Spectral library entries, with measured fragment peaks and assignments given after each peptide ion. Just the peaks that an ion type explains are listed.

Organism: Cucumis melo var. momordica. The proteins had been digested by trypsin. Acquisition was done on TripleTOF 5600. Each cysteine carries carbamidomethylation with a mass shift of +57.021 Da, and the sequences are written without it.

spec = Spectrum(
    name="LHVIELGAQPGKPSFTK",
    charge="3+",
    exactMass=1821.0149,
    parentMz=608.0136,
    ms2=[
    (101.0711,102,"immonium Q"),
    (120.0800,179,"immonium F"),
    (129.1022,93,"y1-H2O+"),
    (147.1122,113,"y1+"),
    (223.1559,81,"a2+"),
    (251.1501,417,"b2+"),
    (283.1760,54,"int(PGK)"),
    (350.2191,281,"b3+"),
    (431.2452,205,"y8++"),
    (570.3180,68,"y16+++"),
    (579.3144,194,"y5+"),
    (592.3463,115,"b5+"),
    (615.8437,52,"y12++"),
    (705.4306,123,"b6+"),
    (736.9088,226,"y14++"),
    (762.4516,277,"b7+"),
    (764.4341,69,"y7+"),
    (833.4900,205,"b8+"),
    (861.4844,999,"y8+"),
    (961.5494,69,"b9+"),
    (972.5068,102,"y9-NH3+"),
    (1117.6079,81,"y11+"),
    (1571.8763,326,"y15+"),
    (1822.0223,245,"prec+")
]
)
P(correct): 0.99